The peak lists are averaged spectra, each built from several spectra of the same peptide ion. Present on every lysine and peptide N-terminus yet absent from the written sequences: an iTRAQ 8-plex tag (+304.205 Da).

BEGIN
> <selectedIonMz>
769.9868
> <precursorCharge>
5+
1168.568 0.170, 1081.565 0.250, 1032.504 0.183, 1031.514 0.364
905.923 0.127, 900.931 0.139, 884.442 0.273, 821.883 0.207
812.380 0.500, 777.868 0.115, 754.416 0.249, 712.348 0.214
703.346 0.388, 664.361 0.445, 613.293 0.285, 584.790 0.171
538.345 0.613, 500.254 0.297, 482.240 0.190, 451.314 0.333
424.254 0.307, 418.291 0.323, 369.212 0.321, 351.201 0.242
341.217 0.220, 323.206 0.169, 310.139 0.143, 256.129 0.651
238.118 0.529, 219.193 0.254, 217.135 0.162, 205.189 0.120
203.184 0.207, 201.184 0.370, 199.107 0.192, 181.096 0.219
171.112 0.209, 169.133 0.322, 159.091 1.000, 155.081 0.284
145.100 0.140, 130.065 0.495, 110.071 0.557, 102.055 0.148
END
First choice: LMDYGFHGPTMSWPVPGTLMIEPTESESK (confidence 90%)
Theoretical neutral mass: 3844.8976 Da; Intensity explained: 73%; Residues whose order the peaks leave open: M2-D3, Y4-G5, P9-T10, S12-E22, P23-E25, S26-E27
Peak labels: {"immonium W": 159.091, "internal GPT": 256.129, "y2": 538.345, "immonium H": 110.071, "internal GPT-H2O": 238.118, "b12-H2O++": 812.380, "b3": 664.361, "b10-H2O++": 703.346, "b6": 1031.514, "y1": 451.314, "b1": 418.291, "internal PGTL": 369.212, "internal PGTLM": 500.254, "b8++": 613.293, "internal GP": 155.081, "b5": 884.442, "y7": 1081.565, "y4": 754.416, "internal PVPG": 351.201, "internal PT-H2O": 181.096, "b10++": 712.348, "internal PT-CO": 171.112, "internal PT": 199.107, "b6 isotope": 1032.504, "b7++": 584.790, "b7": 1168.568, "immonium E": 102.055, "b11++": 777.868}

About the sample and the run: Sample from Arabidopsis thaliana. Spectra were acquired by HCD fragmentation.